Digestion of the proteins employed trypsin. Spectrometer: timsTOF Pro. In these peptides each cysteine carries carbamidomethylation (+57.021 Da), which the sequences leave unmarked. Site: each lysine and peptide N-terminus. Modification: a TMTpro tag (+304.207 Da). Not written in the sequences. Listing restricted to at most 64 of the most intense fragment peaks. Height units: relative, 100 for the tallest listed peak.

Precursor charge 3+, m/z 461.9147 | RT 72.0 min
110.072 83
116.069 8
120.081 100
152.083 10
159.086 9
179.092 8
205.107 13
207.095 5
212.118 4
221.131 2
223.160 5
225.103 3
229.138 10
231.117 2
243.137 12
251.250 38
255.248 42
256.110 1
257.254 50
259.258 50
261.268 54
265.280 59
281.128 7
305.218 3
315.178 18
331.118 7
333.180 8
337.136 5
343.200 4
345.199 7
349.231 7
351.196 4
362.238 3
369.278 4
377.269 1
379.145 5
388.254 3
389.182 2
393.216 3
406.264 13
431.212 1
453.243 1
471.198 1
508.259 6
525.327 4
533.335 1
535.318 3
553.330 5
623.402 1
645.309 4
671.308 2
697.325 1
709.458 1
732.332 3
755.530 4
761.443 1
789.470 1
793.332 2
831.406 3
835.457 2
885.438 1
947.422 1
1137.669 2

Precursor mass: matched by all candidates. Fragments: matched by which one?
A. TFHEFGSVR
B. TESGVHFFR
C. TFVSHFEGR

Option C. Matched b and y ions: 3 for A, 1 for B and 6 for C.

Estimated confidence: 0.95
Peak identities:
* 110.072 = Imm-H
* 120.081 = Imm-F
* 406.264 = b1
* 471.198 = int. HFEG
* 508.259 = y4
* 525.327 = a2
* 535.318 = b2-H2O
* 553.330 = b2
* 645.309 = y5
* 732.332 = y6
* 831.406 = y7